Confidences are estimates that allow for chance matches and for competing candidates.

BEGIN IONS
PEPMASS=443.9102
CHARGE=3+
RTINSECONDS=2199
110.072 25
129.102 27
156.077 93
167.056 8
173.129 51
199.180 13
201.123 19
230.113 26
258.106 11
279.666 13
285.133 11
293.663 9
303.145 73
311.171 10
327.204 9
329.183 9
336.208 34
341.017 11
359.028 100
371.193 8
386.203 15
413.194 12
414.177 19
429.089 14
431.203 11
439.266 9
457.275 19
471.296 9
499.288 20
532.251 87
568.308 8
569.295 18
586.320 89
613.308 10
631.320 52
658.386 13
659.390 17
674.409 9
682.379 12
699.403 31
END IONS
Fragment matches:
  156.08 y1
  303.15 y2
  431.20 y3
  532.25 y4
  631.32 y5
  201.12 b2
  457.28 b4
  586.32 b5
  293.66 b5 2+
  699.40 b6
  285.13 y2-H2O
  413.19 y3-H2O
  414.18 y3-NH3
  613.31 y5-H2O
  439.27 b4-H2O
  568.31 b5-H2O
  569.30 b5-NH3
  682.38 b6-NH3
  173.13 a2
  230.11 internal-TQ
  258.11 internal-QE
  311.17 internal-VTQ-H2O
  329.18 internal-VTQ
  371.19 internal-QEI
  386.20 internal-KQE
  499.29 internal-LKQE
  110.07 H immonium
Candidates:
  SLKQEIVTQFH (confidence 99%)
Mass error: -0.1 ppm | Matched intensity: 73% | Bond coverage: 8 of 10 | From protein: NAD-capped RNA hydrolase NUDT12 (NUDT12, Q9BQG2) | Protein positions: 7-17 | Taxon: Homo sapiens | Order not fixed by the main ion series: S1-L2, K3-Q4

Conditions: The biological material was derived from Homo sapiens. Fragmentation mode: HCD.